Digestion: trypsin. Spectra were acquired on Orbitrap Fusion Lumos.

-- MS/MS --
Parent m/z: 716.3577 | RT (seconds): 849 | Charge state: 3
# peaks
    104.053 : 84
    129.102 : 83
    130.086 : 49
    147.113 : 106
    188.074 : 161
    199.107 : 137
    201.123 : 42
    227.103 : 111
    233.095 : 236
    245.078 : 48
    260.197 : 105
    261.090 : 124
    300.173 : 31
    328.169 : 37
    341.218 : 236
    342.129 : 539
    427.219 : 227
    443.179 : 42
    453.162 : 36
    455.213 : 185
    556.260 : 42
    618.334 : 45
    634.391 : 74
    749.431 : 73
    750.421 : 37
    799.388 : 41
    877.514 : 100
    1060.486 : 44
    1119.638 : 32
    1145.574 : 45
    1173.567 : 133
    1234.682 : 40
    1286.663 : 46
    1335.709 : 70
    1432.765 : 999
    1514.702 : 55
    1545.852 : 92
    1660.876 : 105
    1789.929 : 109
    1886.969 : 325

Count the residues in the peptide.
Residue count: 18.

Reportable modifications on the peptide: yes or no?
No modification to report.

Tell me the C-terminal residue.
Residue: lysine (K).

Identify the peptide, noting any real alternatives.
MEPEDIPTDELKDFNIIK
Posterior probability: 99%

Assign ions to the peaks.
mz,ion
104.053,Imm-M
129.102,y1-H2O
130.086,y1-NH3
147.113,y1
199.107,PT internal
227.103,EP internal
233.095,a2
245.078,ED internal
260.197,y2
261.090,b2
341.218,NII internal
342.129,PED internal
427.219,DIPT internal
443.179,PTDE internal
455.213,PEDI internal
556.260,PTDEL internal
634.391,y5
877.514,y7
1119.638,y9
1335.709,y11
1432.765,y12
1545.852,y13
1660.876,y14
1789.929,y15
1886.969,y16

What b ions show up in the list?
b2.

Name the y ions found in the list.
y1, y2, y5, y7, y9, y11, y12, y13, y14, y15 and y16.

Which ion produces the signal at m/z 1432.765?
m/z 1432.765 is labelled y12, which refers to the last 12 residues (PTDELKDFNIIK), charge 1+.